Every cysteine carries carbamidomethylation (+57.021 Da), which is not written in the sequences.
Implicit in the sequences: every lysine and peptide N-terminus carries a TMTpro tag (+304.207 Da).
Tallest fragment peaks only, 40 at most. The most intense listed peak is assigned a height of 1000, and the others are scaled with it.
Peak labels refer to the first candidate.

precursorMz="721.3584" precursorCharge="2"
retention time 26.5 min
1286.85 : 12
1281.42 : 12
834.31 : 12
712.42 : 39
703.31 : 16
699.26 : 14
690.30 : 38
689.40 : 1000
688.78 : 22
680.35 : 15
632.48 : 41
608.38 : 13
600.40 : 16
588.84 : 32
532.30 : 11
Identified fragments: b2 +M[+15.9949]R at 608.38 | b8^2 at 588.84 | b9^2 +S at 632.48 | parent-18^2 at 712.42
Best candidate: M[+15.9949]RPGEATLSC
Match probability: 90%
Other possibilities: none found
PTMs: oxidation on M1
Formula: C52[13C]7H101N15[15N]2O20S2
Calculated monoisotopic mass: 1440.7026 Da
Mass error: -0.2 ppm
Explained intensity: 10%
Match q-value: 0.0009
From protein: tRNA (guanine-N(7)-)-methyltransferase non-catalytic subunit WDR4 (WDR4, P57081)
Species: Homo sapiens
Measured neutral mass: 1440.702 Da

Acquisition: Sample origin: Homo sapiens. Experimental condition: material: cultured cells; health: pancreatic ductal adenocarcinoma (KRAS mutant); extract: total peptides (global proteome); multiplexed conditions: SCH772984 1 uM vs vehicle (DMSO), 1 h and 24 h; fraction: 16. Protease for the digest: trypsin. Spectra were recorded on Orbitrap Fusion Lumos using CID fragmentation. Low-resolution MS/MS; allow 0.5 m/z on fragment masses.